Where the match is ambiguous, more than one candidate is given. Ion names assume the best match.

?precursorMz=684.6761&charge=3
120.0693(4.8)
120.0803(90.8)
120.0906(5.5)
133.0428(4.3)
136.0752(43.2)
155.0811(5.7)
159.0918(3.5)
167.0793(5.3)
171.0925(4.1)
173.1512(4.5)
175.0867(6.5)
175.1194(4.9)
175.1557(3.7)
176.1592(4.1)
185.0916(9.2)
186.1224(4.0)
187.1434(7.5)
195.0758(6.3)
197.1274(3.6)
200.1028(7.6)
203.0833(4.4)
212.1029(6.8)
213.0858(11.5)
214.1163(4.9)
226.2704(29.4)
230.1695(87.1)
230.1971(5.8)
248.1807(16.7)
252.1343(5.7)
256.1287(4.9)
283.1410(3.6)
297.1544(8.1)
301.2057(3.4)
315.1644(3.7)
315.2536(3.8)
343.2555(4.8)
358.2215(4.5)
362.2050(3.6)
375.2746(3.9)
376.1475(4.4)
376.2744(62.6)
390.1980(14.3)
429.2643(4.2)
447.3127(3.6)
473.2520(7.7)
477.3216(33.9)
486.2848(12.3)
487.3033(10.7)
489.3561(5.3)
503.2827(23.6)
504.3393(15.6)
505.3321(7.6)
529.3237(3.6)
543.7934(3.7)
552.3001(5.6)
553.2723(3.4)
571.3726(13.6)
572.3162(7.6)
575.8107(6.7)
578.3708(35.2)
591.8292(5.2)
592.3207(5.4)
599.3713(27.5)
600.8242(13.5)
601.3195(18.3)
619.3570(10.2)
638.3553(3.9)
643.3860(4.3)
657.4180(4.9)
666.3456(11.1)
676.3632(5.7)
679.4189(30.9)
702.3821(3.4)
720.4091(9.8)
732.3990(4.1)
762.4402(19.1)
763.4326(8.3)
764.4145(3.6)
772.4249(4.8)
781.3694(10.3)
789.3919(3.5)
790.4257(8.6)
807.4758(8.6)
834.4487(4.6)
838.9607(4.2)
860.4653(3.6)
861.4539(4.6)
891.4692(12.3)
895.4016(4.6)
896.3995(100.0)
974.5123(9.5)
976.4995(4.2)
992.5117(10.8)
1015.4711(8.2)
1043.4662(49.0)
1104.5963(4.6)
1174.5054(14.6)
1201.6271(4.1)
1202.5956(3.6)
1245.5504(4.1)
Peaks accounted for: 376.2744 y1 +K[TMT6plex] | 477.3216 y2 +T | 578.3708 y3 +T | 679.4189 y4 +T | 807.4758 y5 +Q | 390.1980 b1 +[TMT6plex]-C[Carbamidomethyl] | 503.2827 b2 +L | 666.3456 b3 +Y | 781.3694 b4 +D | 896.3995 b5 +D | 1043.4662 b6 +F | 1174.5054 b7 +M | 1245.5504 b8 +A | 362.2050 a1 | 638.3553 a3 | 1015.4711 a6 | 200.1028 int. AQ | 203.0833 int. MA | 120.0803 immonium F | 133.0428 immonium C(cam) | 136.0752 immonium Y | 230.1695 intact tag
Proposed peptide: [TMT6plex]-C[Carbamidomethyl]LYDDFMAQTTTK[TMT6plex]
Probability: 99%
Precursor error: -2.2 ppm; Matched intensity: 54%; Cleavages seen: 12 of 12; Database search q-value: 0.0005; Source protein: Helicase SRCAP (SRCAP, Q6ZRS2); Protein positions: 867-879

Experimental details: The biological source of the sample is Homo sapiens. The sample: strain: SaOS-2; material: osteosarcoma cells; tmt mix: MST4 overexpression and empty vector control, three replicates each. Digestion was done with trypsin. These are HCD spectra acquired on Orbitrap Fusion.